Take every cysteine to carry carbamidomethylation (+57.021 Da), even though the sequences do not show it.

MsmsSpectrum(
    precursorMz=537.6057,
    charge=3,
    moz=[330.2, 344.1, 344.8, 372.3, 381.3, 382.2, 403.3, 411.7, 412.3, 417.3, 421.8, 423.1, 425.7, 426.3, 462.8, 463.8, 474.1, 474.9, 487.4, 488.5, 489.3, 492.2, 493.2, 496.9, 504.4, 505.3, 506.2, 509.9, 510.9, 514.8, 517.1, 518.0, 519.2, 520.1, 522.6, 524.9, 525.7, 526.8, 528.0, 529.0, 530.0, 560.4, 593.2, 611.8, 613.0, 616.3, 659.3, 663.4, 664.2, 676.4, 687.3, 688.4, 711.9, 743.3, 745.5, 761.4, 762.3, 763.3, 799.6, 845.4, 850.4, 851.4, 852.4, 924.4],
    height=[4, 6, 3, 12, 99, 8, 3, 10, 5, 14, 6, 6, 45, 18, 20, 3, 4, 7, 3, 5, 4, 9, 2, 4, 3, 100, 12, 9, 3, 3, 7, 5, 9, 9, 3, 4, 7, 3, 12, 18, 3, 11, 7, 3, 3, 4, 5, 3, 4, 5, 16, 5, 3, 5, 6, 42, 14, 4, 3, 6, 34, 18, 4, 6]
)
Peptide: M[+15.9949]KLNIAYPATGCQK
Estimated probability: 99%
Modified residues: oxidation on M1
Mass error: -0.2 ppm
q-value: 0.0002
Source protein: 40S ribosomal protein S6 (CHLRE_09g400650v5, A8J1G8)
Taxon: Chlamydomonas reinhardtii
Measured neutral mass: 1609.795 Da
Interpreted peaks: 381.3 = y7++, 425.7 = b7++, 761.4 = y7+, 850.4 = b7+, 462.8 = y8++, 851.4 = b7+ 13C, 687.3 = b6+, 762.3 = y7+ 13C, 372.3 = y7-H2O++ or b3-NH3+, 560.4 = b10++, 509.9 = b9++, 492.2 = y4+, 593.2 = y5+, 924.4 = y8+, 688.4 = b6+ 13C, 616.3 = b5+, 664.2 = y6+, 611.8 = y11++, 493.2 = y4+ 13C

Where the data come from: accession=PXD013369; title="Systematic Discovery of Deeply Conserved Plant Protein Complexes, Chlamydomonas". Origin (species): Chlamydomonas reinhardtii. Recorded for this sample: run type: fraction series; strain: UTEX 2337 (cell wall-less); material: whole cells; extract: nuclear extract (CelLytic PN kit); method: size exclusion fractionation (BioSep-SEC-s4000), Orbitrap Fusion; fraction: 14. The digest was prepared with trypsin. The fragment scans are low resolution (about ±0.5 m/z).